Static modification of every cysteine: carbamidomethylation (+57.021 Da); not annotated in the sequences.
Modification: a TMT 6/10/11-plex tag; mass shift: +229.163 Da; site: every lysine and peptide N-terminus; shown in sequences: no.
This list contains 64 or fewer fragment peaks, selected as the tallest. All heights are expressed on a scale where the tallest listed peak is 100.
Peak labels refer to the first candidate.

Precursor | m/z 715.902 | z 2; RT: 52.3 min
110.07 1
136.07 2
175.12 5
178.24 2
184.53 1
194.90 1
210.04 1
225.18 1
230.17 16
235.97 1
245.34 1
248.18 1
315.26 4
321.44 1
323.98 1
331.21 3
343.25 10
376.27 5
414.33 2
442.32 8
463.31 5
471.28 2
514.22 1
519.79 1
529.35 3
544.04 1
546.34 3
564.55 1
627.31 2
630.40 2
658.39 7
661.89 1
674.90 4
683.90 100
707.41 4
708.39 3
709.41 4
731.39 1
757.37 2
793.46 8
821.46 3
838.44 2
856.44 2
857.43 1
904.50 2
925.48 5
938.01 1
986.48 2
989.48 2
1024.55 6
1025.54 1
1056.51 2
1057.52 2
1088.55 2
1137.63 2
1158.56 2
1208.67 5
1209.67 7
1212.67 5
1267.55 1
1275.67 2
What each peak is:
* 136.07 = imm. Y
* 230.17 = cleaved tag
* 315.26 = a1
* 343.25 = b1
* 376.27 = y1
* 414.33 = a2
* 442.32 = b2
* 463.31 = y2
* 529.35 = b3
* 546.34 = y3-CH4SO
* 630.40 = a4
* 658.39 = b4
* 683.90 = parent-CH4SO²⁺
* 709.41 = y4-CH4SO
* 793.46 = a5
* 821.46 = b5
* 838.44 = y5-CH4SO
* 904.50 = b6-CH4SO
* 925.48 = y6-CH4SO
* 989.48 = y6
* 1024.55 = y7-CH4SO
* 1088.55 = y7
Candidate: LVSEYM[Oxidation]SK
Match probability: 0.99
Modified residues: oxidation on M6
Intensity explained: 71%
Observed mass: 1429.789 Da

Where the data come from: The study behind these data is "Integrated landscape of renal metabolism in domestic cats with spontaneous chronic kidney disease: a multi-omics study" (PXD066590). Origin (species): Felis catus. Sample details: material: kidney cortex. Enzymatic digestion was performed using trypsin. The instrument was Orbitrap Fusion Lumos.